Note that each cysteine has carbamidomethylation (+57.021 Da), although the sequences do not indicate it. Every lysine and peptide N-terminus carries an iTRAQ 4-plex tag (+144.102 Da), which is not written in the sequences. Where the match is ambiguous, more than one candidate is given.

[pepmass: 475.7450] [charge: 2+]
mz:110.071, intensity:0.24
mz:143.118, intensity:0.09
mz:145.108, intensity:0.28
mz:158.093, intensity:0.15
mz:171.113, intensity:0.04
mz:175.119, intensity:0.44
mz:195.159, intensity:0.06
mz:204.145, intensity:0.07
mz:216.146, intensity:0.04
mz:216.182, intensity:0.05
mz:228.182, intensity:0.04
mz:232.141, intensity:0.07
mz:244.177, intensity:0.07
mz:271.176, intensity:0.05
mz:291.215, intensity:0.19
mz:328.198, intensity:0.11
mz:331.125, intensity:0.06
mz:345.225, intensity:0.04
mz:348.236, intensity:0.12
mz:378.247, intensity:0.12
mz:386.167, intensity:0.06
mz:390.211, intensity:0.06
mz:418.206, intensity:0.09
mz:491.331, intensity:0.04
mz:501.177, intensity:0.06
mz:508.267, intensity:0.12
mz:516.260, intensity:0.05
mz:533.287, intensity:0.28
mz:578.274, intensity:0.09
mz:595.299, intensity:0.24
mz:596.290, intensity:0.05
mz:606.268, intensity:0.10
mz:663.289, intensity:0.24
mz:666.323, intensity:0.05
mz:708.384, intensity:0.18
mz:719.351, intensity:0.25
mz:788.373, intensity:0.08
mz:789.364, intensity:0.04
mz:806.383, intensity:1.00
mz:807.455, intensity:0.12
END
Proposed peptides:
- SGEGMGIR - 0.99
Formula: C35[13C]3H67N12[15N]O13S | Bond coverage: 5 of 7 | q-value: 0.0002 | Order not fixed by the main ion series: G2-E3, G4-M5
Ion assignments:
mz,ion
145.108,cleaved tag
158.093,y1-17
175.119,y1
204.145,a1
232.141,b1
271.176,y2-17
328.198,y3-17
345.225,y3
390.211,a3
418.206,b3
516.260,y5-17
533.287,y5
578.274,a5
606.268,b5
663.289,b6
719.351,y7

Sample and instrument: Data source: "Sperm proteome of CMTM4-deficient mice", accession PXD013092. The sample material stems from Mus musculus. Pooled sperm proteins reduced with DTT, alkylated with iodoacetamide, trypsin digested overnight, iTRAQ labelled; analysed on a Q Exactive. Experimental condition: material: sperm; itraq mix: Cmtm4 knockout and wild type. The protease used was trypsin. Run on Q Exactive.